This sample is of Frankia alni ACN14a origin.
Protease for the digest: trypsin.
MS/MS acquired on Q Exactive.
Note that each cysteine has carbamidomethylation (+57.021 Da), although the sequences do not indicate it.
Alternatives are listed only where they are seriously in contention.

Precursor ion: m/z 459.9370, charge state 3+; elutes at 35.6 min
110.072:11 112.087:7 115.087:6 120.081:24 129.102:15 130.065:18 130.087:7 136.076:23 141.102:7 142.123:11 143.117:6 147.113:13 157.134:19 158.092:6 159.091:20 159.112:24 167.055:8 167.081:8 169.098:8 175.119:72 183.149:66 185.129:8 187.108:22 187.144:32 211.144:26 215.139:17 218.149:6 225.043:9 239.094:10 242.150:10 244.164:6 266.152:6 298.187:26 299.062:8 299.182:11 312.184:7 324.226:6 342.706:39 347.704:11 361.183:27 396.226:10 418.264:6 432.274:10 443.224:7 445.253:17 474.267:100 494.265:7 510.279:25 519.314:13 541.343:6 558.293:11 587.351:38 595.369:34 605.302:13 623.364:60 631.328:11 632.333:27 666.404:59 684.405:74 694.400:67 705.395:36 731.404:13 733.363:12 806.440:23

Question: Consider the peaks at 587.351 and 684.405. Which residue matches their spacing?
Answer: Taking the difference yields 97.054, in agreement with proline (P), residue mass 97.053.

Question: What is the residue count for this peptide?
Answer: Peptide length = 14 residues.

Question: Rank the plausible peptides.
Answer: AARPGGLAPILADR
How sure: firm, 99%
Lower-ranked matches: none

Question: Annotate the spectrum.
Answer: {"474.27": "y4", "684.41": "y6", "175.12": "y1", "694.40": "b8", "183.15": "int PI-CO", "623.36": "b7", "666.40": "a8", "342.71": "y6²⁺", "587.35": "y5", "595.37": "a7", "361.18": "y3", "211.14": "int PI", "510.28": "b6", "157.13": "int LA-CO", "299.18": "b3", "347.70": "b8²⁺", "242.15": "int GLA", "396.23": "b9²⁺", "169.10": "int AP", "185.13": "int LA", "312.18": "b7²⁺", "141.10": "int AP-CO", "112.09": "imm R-NH3", "158.09": "y1-NH3", "115.09": "a2", "324.23": "int PIL"}

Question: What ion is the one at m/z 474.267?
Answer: m/z 474.267: y4, the last 4 residues (LADR), charge 1+.